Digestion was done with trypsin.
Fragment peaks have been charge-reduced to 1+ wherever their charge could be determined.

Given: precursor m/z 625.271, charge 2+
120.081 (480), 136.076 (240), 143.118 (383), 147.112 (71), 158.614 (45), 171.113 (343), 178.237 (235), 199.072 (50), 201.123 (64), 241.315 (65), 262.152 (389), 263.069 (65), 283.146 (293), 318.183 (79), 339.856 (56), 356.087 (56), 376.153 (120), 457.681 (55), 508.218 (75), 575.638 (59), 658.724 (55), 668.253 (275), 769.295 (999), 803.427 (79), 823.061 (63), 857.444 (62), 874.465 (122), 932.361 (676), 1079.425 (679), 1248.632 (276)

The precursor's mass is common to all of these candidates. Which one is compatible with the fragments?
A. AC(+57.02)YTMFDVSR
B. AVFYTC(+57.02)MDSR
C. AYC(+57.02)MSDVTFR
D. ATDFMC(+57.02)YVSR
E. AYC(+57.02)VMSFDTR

B, i.e. AVFYTC(+57.02)MDSR. The b and y ions that match come to 1 for A, 8 for B, 1 for C, 1 for D and 1 for E.

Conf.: 0.99
Ion assignments:
262.152,y2
508.218,y4
668.253,y5
769.295,y6
932.361,y7
1079.425,y8
171.113,b2
318.183,b3
376.153,y6-H2O 2+
457.681,y7-H2O 2+
143.118,a2
120.081,imm F
136.076,imm Y